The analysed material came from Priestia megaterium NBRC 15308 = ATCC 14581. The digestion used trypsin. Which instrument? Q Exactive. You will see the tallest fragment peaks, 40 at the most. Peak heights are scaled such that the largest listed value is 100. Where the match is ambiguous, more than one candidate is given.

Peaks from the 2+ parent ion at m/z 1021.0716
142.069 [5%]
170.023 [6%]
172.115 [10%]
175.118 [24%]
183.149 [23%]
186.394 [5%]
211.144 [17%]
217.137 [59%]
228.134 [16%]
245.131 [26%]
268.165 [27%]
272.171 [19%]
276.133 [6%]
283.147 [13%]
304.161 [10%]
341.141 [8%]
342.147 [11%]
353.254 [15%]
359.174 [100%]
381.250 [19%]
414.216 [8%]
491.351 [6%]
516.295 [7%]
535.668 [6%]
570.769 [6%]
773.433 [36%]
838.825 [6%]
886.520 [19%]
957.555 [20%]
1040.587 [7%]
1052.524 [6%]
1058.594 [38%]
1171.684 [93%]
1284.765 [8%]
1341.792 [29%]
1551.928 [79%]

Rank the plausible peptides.
MINMPLGIITALGTVMLPR
Probability correct: 99%

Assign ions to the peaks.
175.118 [y1]; 183.149 [int(PL-CO)]; 211.144 [int(PL)]; 217.137 [a2]; 228.134 [int(IN)]; 245.131 [b2]; 268.165 [int(PLG)]; 272.171 [y2]; 342.147 [b3-NH3]; 359.174 [b3]; 381.250 [int(PLGI)]; 516.295 [y4]; 773.433 [y7]; 886.520 [y8]; 957.555 [y9]; 1040.587 [y10-H2O]; 1058.594 [y10]; 1171.684 [y11]; 1284.765 [y12]; 1341.792 [y13]; 1551.928 [y15]

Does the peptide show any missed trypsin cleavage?
Zero missed sites.

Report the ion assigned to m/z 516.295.
The peak at m/z 516.295 is y4: the last 4 residues (MLPR), charge 1+.

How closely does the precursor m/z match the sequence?
Calculated m/z 1021.0722 implies an error of -0.6 ppm.

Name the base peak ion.
m/z 359.174 is labelled b3, which refers to the first 3 residues (MIN), charge 1+.